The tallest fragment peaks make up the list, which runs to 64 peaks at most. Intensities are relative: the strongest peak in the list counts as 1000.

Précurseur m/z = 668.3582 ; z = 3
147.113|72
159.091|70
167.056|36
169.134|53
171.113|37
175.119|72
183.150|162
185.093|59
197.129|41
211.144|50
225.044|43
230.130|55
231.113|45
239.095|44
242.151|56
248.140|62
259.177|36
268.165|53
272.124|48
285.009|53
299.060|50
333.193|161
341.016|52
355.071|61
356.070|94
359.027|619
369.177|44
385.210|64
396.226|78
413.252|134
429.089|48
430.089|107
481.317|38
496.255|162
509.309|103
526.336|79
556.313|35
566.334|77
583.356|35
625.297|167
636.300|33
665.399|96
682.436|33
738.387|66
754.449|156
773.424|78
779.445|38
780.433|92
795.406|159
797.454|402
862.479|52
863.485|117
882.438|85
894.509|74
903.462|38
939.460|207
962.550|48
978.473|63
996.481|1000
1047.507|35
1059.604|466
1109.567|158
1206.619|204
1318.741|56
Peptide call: AGLK[Carbamyl]LGVDPLGGSGIEYWK (good)
Monoisotopic mass: 2002.0524 Da | Error: +0.2 ppm | Backbone bonds with an ion: 15 of 18 | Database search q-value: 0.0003 | Neutral mass: 2002.053 Da
Peaks accounted for:
- y1+, 147.113
- immonium W, 159.091
- GL internal, 171.113
- PL-CO internal, 183.150
- PL internal, 211.144
- b3+, 242.151
- PLG internal, 268.165
- GVD internal, 272.124
- y2+, 333.193
- GVDP internal, 369.177
- LGVD internal, 385.210
- b4-NH3+, 396.226
- b4+, 413.252
- y3+, 496.255
- b5-NH3+, 509.309
- b5+, 526.336
- b6-NH3+, 566.334
- b6+, 583.356
- y4+, 625.297
- b7-NH3+, 665.399
- y5+, 738.387
- b8-H2O+, 779.445
- b8-NH3+, 780.433
- y6+, 795.406
- b8+, 797.454
- y7+, 882.438
- b9+, 894.509
- y8+, 939.460
- y9-H2O+, 978.473
- y9+, 996.481
- y10+, 1109.567
- y11+, 1206.619

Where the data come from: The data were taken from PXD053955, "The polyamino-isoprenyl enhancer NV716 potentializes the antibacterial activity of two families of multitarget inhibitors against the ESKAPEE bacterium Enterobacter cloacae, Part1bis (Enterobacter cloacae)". The biological material was derived from Enterobacter cloacae. The study tests whether the membrane-permeabilizing enhancer NV716 lets oxadiazolone (OX) and cyclipostin/cyclophostin (CyC) inhibitors act on Enterobacter cloacae. It identifies their protein targets by click-chemistry activity-based protein profiling. Cultures were treated with alkyne probes iBPyneOX or CyC32yne plus NV716, or DMSO plus NV716 as the control. Biotin-clicked proteins were enriched on streptavidin and compared by label-free quantification. Experimental condition: strain: ATCC 23355; material: cell lysate; extract: streptavidin enrichment of click-labelled proteins. The sample was digested using trypsin. What were the spectra measured on? Q Exactive Plus. Processing: isotope clusters collapsed and converted to charge 1; other peaks left as measured.